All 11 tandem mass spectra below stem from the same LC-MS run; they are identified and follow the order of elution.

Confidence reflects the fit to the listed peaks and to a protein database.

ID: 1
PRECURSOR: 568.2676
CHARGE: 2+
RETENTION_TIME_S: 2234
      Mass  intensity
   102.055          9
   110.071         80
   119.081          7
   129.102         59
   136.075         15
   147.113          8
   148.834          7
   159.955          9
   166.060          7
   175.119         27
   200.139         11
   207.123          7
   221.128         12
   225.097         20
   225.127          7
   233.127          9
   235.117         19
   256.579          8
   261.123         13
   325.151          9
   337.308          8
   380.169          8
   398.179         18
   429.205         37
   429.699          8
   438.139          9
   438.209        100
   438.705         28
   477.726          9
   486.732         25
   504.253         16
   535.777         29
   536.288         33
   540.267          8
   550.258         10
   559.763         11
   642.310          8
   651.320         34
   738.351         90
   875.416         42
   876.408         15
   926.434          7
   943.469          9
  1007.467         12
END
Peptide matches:
1. YPHSFSGGQR | high, 99%
What each peak is:
110.071  imm H
136.075  imm Y
175.119  y1
207.123  int(PH-CO)
225.097  int(HS)
233.127  a2
235.117  int(PH)
261.123  b2
380.169  b3-H2O
398.179  b3
429.205  y8-H2O^2
429.699  y8-NH3^2
438.209  y8^2
477.726  y9-H2O^2
486.732  y9^2
504.253  y5
651.320  y6
738.351  y7
875.416  y8

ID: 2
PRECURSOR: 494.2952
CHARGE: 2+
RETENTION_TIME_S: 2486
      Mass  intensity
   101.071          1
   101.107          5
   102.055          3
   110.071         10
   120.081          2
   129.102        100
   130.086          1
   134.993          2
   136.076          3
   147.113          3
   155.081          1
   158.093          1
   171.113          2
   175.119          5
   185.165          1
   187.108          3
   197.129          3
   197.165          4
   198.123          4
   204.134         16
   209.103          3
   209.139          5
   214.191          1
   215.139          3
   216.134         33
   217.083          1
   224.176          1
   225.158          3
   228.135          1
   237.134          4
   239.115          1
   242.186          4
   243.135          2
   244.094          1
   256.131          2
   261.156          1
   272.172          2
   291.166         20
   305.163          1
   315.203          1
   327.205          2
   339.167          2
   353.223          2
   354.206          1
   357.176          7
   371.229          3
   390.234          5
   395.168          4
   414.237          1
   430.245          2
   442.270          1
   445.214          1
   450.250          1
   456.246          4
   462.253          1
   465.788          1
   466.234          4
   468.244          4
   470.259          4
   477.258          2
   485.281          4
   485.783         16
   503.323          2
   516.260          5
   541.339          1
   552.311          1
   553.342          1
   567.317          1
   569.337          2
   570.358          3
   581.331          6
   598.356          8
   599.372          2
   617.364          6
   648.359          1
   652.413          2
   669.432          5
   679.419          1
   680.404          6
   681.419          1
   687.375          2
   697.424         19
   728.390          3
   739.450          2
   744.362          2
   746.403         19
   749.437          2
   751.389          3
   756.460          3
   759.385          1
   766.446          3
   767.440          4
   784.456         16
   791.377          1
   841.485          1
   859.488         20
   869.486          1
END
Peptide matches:
1. KLENLVSKG | high, 99%
What each peak is:
101.107  a1
102.055  imm E
187.108  y2-NH3
198.123  int(SK-H2O)
204.134  y2
214.191  a2
215.139  int(LE-CO)
216.134  int(SK)
224.176  b2-H2O
225.158  b2-NH3
228.135  int(NL)
242.186  b2
243.135  int(LE)
244.094  int(EN)
291.166  y3
315.203  int(VSK)
327.205  int(NLV)
339.167  int(LEN-H2O)
353.223  b3-H2O
354.206  b3-NH3
357.176  int(LEN)
371.229  b3
390.234  y4
414.237  int(NLVS)
430.245  y8^2
456.246  int(ENLV)
468.244  b4-NH3
470.259  int(LENL)
485.783  precursor-NH3^2
503.323  y5
570.358  a5
581.331  b5-NH3
598.356  b5
617.364  y6
669.432  a6
679.419  b6-H2O
680.404  b6-NH3
697.424  b6
728.390  y7-H2O
746.403  y7
756.460  a7
766.446  b7-H2O
784.456  b7
841.485  y8-H2O
859.488  y8

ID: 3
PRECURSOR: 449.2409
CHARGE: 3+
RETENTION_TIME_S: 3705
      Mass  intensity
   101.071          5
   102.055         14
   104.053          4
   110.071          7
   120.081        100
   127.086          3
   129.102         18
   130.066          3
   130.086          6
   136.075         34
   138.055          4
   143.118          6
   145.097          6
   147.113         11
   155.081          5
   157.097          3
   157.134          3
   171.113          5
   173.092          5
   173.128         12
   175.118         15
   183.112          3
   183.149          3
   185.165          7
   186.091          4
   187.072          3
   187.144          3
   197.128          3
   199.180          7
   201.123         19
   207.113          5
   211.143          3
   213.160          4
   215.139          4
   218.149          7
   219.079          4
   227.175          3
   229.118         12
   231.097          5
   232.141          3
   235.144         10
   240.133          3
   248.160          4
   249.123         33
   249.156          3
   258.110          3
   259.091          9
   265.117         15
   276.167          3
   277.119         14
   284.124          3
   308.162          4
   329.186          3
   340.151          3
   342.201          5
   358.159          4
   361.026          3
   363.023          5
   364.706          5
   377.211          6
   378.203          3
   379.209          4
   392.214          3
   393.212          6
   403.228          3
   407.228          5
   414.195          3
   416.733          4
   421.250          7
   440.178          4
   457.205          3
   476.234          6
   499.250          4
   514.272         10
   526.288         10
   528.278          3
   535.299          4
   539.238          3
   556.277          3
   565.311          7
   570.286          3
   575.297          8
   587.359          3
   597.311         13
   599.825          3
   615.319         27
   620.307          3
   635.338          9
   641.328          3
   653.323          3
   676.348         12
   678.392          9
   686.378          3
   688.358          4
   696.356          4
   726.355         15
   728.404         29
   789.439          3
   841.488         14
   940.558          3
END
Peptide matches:
1. FEEVILTHTTR | high, 99%
What each peak is:
102.055  imm E
110.071  imm H
120.081  imm F
175.118  y1
249.123  a2
276.167  y2
277.119  b2
308.162  y5^2
340.151  int(EEV-H2O)
342.201  int(EVI)
358.159  int(EEV)
364.706  y6^2
377.211  y3
421.250  y7^2
514.272  y4
535.299  y9^2
597.311  y5-H2O
599.825  y10^2
615.319  y5
728.404  y6
841.488  y7
940.558  y8

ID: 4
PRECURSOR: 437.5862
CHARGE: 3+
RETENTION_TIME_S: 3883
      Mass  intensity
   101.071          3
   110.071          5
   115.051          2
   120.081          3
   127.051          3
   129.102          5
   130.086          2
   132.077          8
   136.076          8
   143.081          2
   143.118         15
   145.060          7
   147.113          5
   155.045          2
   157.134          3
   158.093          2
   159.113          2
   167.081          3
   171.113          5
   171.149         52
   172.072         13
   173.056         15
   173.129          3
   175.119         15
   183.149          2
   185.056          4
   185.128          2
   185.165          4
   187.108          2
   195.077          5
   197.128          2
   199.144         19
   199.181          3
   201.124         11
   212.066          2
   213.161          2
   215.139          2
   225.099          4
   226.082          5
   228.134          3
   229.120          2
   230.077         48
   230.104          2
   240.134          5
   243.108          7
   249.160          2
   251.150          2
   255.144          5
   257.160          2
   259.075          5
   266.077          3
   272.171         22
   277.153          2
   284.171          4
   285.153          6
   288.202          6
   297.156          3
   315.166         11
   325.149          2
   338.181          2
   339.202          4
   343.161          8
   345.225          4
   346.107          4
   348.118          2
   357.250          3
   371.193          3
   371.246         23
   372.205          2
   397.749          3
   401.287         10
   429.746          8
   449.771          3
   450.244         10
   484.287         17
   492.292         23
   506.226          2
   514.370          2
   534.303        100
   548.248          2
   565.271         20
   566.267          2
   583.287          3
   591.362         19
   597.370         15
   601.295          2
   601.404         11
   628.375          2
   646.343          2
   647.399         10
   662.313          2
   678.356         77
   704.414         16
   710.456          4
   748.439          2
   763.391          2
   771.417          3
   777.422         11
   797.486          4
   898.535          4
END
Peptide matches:
1. NQGITSIIISHK | fairly high, 90%
What each peak is:
101.071  imm Q
110.071  imm H
129.102  y1-H2O
130.086  y1-NH3
147.113  y1
225.099  b2-H2O
226.082  b2-NH3
243.108  b2
284.171  y2
449.771  y8^2
484.287  y4
583.287  b6-H2O
597.370  y5
601.295  b6
710.456  y6
797.486  y7
898.535  y8

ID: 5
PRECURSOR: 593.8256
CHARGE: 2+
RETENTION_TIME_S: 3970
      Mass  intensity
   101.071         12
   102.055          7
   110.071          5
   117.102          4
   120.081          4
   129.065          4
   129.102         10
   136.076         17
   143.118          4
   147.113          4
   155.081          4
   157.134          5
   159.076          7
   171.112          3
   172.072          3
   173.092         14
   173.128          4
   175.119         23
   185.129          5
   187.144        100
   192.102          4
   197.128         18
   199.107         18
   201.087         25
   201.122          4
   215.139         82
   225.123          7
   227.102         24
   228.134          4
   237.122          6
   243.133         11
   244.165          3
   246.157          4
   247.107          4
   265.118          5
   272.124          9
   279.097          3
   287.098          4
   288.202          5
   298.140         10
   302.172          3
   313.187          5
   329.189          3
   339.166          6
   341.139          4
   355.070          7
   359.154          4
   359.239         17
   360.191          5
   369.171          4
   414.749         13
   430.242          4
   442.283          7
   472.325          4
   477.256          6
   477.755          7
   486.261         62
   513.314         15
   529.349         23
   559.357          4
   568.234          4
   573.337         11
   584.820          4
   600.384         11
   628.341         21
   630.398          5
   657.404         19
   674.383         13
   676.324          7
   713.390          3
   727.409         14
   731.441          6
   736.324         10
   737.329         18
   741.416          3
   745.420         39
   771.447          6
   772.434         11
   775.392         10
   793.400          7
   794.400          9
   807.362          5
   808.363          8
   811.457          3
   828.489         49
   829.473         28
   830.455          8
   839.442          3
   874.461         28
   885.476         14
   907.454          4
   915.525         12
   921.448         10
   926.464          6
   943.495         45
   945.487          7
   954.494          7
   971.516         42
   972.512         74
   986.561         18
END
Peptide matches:
1. AEASPTASLLAR | high, 99%
What each peak is:
102.055  imm E
173.092  a2
175.119  y1
201.087  b2
246.157  y2
272.124  b3
359.154  b4
359.239  y3
414.749  y8^2
472.325  y4
559.357  y5
584.820  precursor-H2O^2
630.398  y6
731.441  y7
811.457  y8-NH3
828.489  y8
915.525  y9
986.561  y10
Apparently also in the isolation window: TLPEATGEVIR, charge 2, m/z 593.33; its peaks: b2 215.139, y2 288.202, y5 573.337, y6 674.383, y7 745.420, y8 874.461, y9 971.516

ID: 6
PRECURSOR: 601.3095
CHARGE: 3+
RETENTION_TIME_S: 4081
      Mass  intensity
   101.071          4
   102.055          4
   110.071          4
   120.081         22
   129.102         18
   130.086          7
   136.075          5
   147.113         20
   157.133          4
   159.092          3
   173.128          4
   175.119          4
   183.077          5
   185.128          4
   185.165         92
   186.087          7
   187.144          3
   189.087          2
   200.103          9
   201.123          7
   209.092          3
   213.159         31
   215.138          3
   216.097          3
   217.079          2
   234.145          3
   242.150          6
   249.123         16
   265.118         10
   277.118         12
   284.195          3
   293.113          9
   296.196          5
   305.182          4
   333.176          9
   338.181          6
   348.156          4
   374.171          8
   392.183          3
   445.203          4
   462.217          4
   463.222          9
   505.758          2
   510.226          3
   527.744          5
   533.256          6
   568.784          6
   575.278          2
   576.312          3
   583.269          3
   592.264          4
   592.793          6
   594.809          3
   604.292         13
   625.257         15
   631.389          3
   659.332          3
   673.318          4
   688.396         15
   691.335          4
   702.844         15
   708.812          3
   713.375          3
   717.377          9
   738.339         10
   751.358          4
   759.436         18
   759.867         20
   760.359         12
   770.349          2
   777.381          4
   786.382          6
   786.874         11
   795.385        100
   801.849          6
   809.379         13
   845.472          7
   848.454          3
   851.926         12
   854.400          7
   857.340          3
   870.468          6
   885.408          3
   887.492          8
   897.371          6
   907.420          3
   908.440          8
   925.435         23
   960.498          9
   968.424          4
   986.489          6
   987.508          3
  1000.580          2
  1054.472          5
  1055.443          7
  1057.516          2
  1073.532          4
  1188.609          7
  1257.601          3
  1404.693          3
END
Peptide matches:
1. VIANSEDLDKIAAEGEK | high, 99%
What each peak is:
102.055  imm E
129.102  y1-H2O
130.086  y1-NH3
147.113  y1
157.133  int(IA-CO)
185.128  int(IA)
185.165  a2
186.087  int(AN)
189.087  int(SE-CO)
213.159  b2
217.079  int(SE)
284.195  b3
333.176  y3
462.217  y4
533.256  y5
594.809  y11^2
604.292  y6
659.332  y12^2
702.844  y13^2
717.377  y7
751.358  y14-NH3^2
759.867  y14^2
786.382  y15-H2O^2
786.874  y15-NH3^2
795.385  y15^2
845.472  y8
851.926  y16^2
960.498  y9
1188.609  y11
1404.693  y13
Apparently also in the isolation window: LSIQAGATALQK, charge 2, m/z 600.85; its peaks: b2 201.123, y7 688.396, y8 759.436, y9 887.492, y10 1000.580

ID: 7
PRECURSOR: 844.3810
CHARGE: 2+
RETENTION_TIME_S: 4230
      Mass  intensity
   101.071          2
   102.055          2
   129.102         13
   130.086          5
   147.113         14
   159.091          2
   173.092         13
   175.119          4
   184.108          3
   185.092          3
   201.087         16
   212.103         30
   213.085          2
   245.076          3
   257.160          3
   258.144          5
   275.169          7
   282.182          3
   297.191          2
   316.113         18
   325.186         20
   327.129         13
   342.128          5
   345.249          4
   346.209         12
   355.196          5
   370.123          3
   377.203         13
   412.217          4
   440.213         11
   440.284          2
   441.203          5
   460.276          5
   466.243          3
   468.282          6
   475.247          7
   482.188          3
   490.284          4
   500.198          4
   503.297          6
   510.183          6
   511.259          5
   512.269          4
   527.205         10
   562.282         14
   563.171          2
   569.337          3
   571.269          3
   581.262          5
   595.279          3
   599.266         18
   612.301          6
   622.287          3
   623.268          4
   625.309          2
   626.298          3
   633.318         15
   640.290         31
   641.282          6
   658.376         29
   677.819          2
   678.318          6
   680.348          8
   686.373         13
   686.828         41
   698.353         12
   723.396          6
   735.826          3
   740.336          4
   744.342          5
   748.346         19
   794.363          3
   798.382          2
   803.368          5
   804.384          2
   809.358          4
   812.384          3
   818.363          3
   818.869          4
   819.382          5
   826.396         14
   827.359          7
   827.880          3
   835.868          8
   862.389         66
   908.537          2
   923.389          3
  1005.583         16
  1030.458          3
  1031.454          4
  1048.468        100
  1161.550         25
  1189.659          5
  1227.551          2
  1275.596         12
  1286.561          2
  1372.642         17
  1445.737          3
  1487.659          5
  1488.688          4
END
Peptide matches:
1. AEDPNLWNDASEAQK | high, 99%
What each peak is:
101.071  imm Q
102.055  imm E
129.102  y1-H2O
130.086  y1-NH3
147.113  y1
159.091  imm W
173.092  a2
184.108  int(PN-CO)
185.092  int(DP-CO)
201.087  b2
212.103  int(PN)
213.085  int(DP)
245.076  int(ED)
257.160  y2-H2O
258.144  y2-NH3
275.169  y2
316.113  b3
325.186  int(PNL)
327.129  int(DPN)
342.128  int(EDP)
346.209  y3
440.213  int(DPNL)
475.247  y4
510.183  b5-NH3
527.205  b5
562.282  y5
612.301  a6
622.287  b6-H2O
623.268  b6-NH3
625.309  int(PNLWN)
633.318  y6
640.290  b6
677.819  y12-H2O^2
678.318  y12-NH3^2
686.828  y12^2
735.826  y13-NH3^2
740.336  int(PNLWND)
744.342  y13^2
748.346  y7
835.868  precursor-NH3^2
862.389  y8
923.389  b8-NH3
1030.458  y9-H2O
1048.468  y9
1161.550  y10
1275.596  y11
1372.642  y12
1487.659  y13

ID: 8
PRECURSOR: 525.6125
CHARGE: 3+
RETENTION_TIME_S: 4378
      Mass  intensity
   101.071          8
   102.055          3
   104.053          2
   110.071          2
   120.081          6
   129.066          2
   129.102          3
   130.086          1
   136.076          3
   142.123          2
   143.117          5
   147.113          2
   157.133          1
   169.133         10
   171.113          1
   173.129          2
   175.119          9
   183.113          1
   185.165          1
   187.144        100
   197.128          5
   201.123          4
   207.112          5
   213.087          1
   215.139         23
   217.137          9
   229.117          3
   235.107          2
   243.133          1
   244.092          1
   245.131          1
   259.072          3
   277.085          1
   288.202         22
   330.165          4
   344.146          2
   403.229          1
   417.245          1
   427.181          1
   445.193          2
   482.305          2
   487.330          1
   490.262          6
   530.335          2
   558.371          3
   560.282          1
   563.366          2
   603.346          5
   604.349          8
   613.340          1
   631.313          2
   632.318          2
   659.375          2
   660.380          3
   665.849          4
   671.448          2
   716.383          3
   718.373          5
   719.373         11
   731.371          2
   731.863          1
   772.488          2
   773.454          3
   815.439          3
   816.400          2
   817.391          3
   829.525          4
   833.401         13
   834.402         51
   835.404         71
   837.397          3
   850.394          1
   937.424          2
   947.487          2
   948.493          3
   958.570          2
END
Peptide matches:
1. LMGADEEGTLAALKR | fairly high, 90%
What each peak is:
102.055  imm E
104.053  imm M
175.119  y1
217.137  a2
245.131  b2
487.330  y4
558.371  y5
665.849  y13^2
671.448  y6
731.371  y14^2
829.525  y8
958.570  y9
Apparently also in the isolation window: TLDDLSDIR, charge 2, m/z 524.27; its peaks: b2 215.139, y2 288.202, b3 330.165, y3 403.229, b4 445.193, y4 490.262, y5 603.346, y6 718.373, y7 833.401

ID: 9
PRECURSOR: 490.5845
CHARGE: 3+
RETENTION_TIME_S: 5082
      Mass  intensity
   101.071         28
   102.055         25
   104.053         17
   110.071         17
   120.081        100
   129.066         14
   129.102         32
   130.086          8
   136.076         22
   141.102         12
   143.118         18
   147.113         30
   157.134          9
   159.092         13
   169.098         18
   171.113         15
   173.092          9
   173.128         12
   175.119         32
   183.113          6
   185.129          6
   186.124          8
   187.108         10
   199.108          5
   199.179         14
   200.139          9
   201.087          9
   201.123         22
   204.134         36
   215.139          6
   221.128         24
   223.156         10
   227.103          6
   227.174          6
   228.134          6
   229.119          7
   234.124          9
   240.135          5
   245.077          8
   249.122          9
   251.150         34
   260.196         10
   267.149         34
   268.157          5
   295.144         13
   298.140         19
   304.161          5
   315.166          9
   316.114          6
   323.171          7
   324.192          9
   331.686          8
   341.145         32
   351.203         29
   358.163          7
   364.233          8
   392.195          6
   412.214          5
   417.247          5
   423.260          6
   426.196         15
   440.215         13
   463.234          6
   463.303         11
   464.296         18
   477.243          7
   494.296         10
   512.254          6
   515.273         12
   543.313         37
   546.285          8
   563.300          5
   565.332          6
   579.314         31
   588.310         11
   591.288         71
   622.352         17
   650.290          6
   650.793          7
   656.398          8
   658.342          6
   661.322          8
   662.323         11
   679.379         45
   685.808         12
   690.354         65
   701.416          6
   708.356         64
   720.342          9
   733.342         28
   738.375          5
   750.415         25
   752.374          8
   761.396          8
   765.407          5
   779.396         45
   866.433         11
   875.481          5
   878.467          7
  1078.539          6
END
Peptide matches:
1. FFPAEQAGGAAYLK | high, 99%
What each peak is:
101.071  imm Q
102.055  imm E
120.081  imm F
129.102  y1-H2O
130.086  y1-NH3
136.076  imm Y
147.113  y1
260.196  y2
267.149  a2
295.144  b2
298.140  int(PAE)
331.686  y7-NH3^2
392.195  b3
423.260  y3
426.196  int(PAEQ)
463.234  b4
494.296  y4
565.332  y5
588.310  y12^2
622.352  y6
679.379  y7
720.342  b6
750.415  y8
878.467  y9
1078.539  y11
Apparently also in the isolation window: LHPENVAEDLFGK, charge 3, m/z 490.25; its peaks: y2 204.134, b2 251.150, y3 351.203, b4 477.243, y5 579.314, b5 591.288, b6 690.354, y6 708.356, b7 761.396, y7 779.396

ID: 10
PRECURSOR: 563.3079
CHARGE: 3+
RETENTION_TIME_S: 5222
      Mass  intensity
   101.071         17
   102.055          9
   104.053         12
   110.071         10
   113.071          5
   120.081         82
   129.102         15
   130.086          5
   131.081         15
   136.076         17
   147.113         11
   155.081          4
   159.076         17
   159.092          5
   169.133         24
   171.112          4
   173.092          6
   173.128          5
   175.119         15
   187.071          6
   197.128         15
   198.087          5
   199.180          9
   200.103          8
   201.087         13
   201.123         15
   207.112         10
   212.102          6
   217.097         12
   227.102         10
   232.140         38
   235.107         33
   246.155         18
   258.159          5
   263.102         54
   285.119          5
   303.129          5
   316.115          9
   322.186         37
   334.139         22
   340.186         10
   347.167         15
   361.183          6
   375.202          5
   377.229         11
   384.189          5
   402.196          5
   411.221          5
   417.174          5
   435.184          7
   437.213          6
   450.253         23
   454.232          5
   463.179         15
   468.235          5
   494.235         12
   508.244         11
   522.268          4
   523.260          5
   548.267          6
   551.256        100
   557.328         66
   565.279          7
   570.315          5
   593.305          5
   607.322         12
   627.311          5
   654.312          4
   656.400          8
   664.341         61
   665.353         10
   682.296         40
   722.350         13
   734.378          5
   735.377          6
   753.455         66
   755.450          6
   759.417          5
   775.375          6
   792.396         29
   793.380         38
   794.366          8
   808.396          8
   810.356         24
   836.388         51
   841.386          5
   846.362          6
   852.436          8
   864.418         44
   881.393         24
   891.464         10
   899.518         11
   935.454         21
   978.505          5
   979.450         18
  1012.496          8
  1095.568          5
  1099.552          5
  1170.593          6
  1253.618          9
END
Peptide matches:
1. DGVLHAENVPVPEIAK | high, 99%
What each peak is:
102.055  imm E
110.071  imm H
129.102  y1-H2O
130.086  y1-NH3
147.113  y1
201.123  y2-NH3
377.229  y7^2
468.235  b9^2
508.244  b10-NH3^2
522.268  b5
557.328  y5
593.305  b6
656.400  y6
722.350  b7
753.455  y7
808.396  a8
836.388  b8
935.454  b9
Apparently also in the isolation window: ASGSVVVAHYAGATVAQMNDFR, charge 4, m/z 563.53; its peaks: b2 159.076, y1 175.119, b4 303.129, y2 322.186, b5 402.196, y3 437.213, y4 551.256, y5 682.296, y6 810.356, y7 881.393, b12 1099.552, b13 1170.593

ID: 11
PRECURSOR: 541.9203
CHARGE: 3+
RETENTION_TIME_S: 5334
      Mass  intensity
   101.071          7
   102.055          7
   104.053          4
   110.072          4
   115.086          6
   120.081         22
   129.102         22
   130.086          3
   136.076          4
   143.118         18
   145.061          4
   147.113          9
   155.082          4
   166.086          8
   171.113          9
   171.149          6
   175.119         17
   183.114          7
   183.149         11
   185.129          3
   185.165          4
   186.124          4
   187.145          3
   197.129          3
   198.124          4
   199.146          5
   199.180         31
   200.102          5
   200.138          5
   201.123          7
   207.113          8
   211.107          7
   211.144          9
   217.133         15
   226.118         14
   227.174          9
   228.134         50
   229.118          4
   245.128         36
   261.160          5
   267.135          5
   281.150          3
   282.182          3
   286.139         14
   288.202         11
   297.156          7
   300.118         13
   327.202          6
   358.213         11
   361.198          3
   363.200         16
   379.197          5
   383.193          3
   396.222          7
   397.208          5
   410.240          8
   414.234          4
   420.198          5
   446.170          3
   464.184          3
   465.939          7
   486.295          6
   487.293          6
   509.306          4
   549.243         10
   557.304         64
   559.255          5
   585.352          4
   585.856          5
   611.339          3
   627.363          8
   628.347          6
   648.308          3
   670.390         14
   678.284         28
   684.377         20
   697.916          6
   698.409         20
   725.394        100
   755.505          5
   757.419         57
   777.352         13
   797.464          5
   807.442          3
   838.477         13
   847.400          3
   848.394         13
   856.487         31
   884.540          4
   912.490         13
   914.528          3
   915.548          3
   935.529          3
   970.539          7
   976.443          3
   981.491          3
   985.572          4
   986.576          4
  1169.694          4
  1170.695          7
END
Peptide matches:
1. SGSMTIAQAVEENMR | fairly high, 90%
What each peak is:
101.071  imm Q
102.055  imm E
104.053  imm M
145.061  b2
175.119  y1
420.198  y3
446.170  b5-H2O
464.184  b5
549.243  y4
559.255  b6-H2O
648.308  b7
678.284  y5
777.352  y6
847.400  b9
848.394  y7
976.443  y8
Apparently also in the isolation window: LNVSLPGIDR, charge 2, m/z 542.31; its peaks: b2 228.134, b3 327.202, b4 414.234, y5 557.304, y6 670.390, y7 757.419, y8 856.487

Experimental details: FASP (pure cultures, matrix 1) or S-Trap (matrices 2, 3) lysis and tryptic digestion, C18 desalting; peptides mixed at defined ratios; 1 µg on 75 cm C18 nanoLC, 140 min gradient, Orbitrap Exploris 480 DDA top15. Digestion enzyme: trypsin. Instrument: Orbitrap Exploris 480; fragmentation: HCD.